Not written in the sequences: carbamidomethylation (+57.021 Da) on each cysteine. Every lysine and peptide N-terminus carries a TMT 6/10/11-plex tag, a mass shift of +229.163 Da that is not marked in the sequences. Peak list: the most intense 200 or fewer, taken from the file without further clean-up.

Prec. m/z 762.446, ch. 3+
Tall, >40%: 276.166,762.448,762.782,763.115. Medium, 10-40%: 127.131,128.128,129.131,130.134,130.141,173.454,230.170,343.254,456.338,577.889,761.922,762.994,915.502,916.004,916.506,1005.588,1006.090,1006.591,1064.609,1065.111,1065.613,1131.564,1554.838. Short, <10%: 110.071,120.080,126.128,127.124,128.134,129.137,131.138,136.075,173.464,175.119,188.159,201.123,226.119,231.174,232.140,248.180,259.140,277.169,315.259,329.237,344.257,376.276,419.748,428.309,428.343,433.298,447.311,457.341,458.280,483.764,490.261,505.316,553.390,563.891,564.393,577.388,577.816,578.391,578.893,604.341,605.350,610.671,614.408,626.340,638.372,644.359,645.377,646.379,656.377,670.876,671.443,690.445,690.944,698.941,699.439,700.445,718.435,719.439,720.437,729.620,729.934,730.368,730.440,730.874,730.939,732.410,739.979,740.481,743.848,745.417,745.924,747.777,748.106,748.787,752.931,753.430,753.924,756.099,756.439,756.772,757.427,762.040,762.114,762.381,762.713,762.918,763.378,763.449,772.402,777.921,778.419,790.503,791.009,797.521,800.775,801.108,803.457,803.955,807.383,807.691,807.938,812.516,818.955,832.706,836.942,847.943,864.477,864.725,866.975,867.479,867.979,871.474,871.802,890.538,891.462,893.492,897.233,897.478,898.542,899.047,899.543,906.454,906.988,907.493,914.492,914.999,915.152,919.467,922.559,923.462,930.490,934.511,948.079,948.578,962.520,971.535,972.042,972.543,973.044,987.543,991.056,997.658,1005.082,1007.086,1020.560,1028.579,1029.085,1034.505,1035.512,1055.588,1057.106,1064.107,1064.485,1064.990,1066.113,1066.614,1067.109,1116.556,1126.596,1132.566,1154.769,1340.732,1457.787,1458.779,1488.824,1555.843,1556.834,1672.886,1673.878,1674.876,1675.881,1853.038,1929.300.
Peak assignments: 762.782 precursor+++ isotope, 762.448 precursor+++, 763.115 precursor+++ 2nd isotope, 276.166 y2, 456.338 b2, 1005.588 b14++, 916.004 y14++ isotope, 915.502 y14++, 1006.090 b14++ isotope, 343.254 b1, 1006.591 b14++ 2nd isotope, 230.170 cleaved tag, 1131.564 y10, 130.134 reporter, 916.506 y14++ 2nd isotope, 577.889 b6++, 129.131 reporter, 130.141 reporter, 128.128 reporter, 127.131 reporter, 131.138 reporter, 1132.566 y10 isotope, 129.137 reporter, 175.119 y1, 730.440 internal FKPQ, 126.128 reporter, 128.134 reporter, 972.042 y15++, 578.391 b6++ isotope, 699.439 internal PPFK, 315.259 a1, 972.543 y15++ isotope, 867.479 y13++ isotope, 127.124 reporter, 457.341 b2 isotope, 277.169 y2 isotope, 756.439 precursor-H2O+++, 763.449 precursor+++ 3rd isotope, 428.343 a2, 973.044 y15++ 2nd isotope, 898.542 b12++, 866.975 y13++, 756.772 precursor-H2O+++ isotope, 690.445 b8++, 344.257 b1 isotope, 906.988 y14-NH3++, 899.047 b12++ isotope, 740.481 b9++ isotope, 1034.505 y9, 867.979 y13++ 2nd isotope, 610.671 y14+++, 739.979 b9++, 1035.512 y9 isotope, 490.261 y4, 948.079 b13++, 231.174 cleaved tag isotope, 807.383 y7, 790.503 b10++, 259.140 y2-NH3, 948.578 b13++ isotope, 226.119 internal PQ, 1154.769 b6, 201.123 internal VT, 578.893 b6++ 2nd isotope, 700.445 internal PPFK isotope, 120.080 immonium F, 791.009 b10++ isotope, 553.390 b3, 907.493 y14-NH3++ isotope, 1007.086 b14++ 3rd isotope, 690.944 b8++ isotope, 899.543 b12++ 2nd isotope, 906.454 y8, 1488.824 y11
Proposed peptides:
* LLPPFKPQVTSEVDTR [0.99]
Elemental formula: C99[13C]8H175N23[15N]2O29
Calculated monoisotopic mass: 2284.3197 Da
Share of listed intensity explained: 69%
Bonds covered: 13 of 15
Protein match: RAC-beta serine/threonine-protein kinase (AKT2, P31751)
Protein positions: 422-437
Taxon: Homo sapiens
Order not fixed by the main ion series: P4-F5, S11-E12

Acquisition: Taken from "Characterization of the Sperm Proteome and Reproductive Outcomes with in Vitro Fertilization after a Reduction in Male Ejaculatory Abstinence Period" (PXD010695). Sample organism: Homo sapiens. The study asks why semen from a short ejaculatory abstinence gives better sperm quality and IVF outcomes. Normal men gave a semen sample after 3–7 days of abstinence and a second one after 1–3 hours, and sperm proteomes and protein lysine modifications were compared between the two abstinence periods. Sample details: material: sperm from semen; clinical group: normal. Proteins were cut into peptides with trypsin. Acquired on Orbitrap Fusion with HCD.